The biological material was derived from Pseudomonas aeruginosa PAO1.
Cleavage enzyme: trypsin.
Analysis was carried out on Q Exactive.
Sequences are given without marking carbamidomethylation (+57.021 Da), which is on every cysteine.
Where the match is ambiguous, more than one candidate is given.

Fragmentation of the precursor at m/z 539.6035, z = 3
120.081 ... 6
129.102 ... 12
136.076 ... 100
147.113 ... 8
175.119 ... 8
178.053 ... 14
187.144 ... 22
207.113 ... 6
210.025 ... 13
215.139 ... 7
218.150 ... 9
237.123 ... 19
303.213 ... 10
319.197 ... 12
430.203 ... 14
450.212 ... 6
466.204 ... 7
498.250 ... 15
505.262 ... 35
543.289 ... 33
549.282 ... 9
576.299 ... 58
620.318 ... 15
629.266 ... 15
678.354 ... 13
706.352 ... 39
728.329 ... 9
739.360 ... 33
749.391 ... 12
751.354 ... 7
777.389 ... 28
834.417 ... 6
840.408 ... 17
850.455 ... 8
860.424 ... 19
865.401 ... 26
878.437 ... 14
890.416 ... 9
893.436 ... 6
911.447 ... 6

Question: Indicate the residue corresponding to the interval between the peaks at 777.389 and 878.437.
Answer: The observed gap, 101.048, agrees with the residue mass of threonine (T), 101.048.

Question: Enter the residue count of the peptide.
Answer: Residue count: 15.

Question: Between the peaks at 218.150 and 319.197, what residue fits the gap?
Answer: Between the peaks lies a gap of 101.047, matching threonine (T), for which the residue mass is 101.048.

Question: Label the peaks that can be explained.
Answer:
mz,ion
129.10,y1-H2O
136.08,Y immonium
147.11,y1
218.15,y2
319.20,y3
430.20,b4
505.26,y5
543.29,b5
576.30,y6
678.35,a6
706.35,b6
739.36,y7
749.39,a7
777.39,b7
840.41,y8
860.42,b8-H2O
878.44,b8
893.44,y9-H2O
911.45,y9

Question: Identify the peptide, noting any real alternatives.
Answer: SRGELYATYAGETAK (99%)
Likely also present: TLNMAVSGMR, charge 2, m/z 540.27; its peaks: y1 175.12, b2 215.14, y4 450.21, y5 549.28, y6 620.32, y7 751.35, y8 865.40